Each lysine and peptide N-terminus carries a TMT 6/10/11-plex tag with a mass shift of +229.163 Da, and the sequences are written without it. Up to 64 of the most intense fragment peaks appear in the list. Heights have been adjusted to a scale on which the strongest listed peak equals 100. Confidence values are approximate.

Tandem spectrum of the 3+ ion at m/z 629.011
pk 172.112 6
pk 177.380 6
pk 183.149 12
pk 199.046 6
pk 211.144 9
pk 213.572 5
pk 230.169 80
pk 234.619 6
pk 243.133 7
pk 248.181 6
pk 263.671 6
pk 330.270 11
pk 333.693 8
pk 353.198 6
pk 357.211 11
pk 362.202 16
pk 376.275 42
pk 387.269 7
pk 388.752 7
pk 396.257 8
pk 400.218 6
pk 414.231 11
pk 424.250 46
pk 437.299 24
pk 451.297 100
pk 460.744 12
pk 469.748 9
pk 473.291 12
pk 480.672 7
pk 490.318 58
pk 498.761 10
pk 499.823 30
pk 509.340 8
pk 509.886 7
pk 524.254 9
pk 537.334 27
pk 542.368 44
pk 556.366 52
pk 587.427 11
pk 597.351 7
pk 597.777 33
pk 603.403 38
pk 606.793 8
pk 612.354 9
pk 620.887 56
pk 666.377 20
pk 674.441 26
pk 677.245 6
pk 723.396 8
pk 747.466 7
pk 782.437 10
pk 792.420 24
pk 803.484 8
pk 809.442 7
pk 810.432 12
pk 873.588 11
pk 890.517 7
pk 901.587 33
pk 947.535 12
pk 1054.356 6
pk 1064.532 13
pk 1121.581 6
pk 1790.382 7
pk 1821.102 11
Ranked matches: {"GHLEGSQGSEALNK": "very high, 99%"}
Modifications: only the fixed ones | Calculated mass: 1884.0107 Da | Bond coverage: 12 of 13 | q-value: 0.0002 | Protein's organism: Canis lupus | Precursor neutral mass: 1884.011 Da
Ion assignments: 230.169 whole tag | 490.318 y2 | 424.250 b2 | 376.275 y1 | 603.403 y3 | 597.777 b10-NH3++ | 537.334 b3 | 674.441 y4 | 792.420 b6-H2O | 666.377 b4 | 362.202 b5++ | 1064.532 b9-H2O | 810.432 b6 | 947.535 y7 | 460.744 b7-H2O++ | 473.291 y2-NH3 | 782.437 a6 | 469.748 b7++ | 803.484 y5 | 396.257 a2 | 723.396 b5 | 509.340 a3 | 333.693 b4++ | 890.517 y6 | 243.133 LE internal | 353.198 b5-H2O++

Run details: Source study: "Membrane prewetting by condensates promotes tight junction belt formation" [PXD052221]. Species sampled: Canis lupus familiaris. The sample: strain: MDCK-II. The protease here was trypsin. Instrument: Orbitrap Fusion Lumos.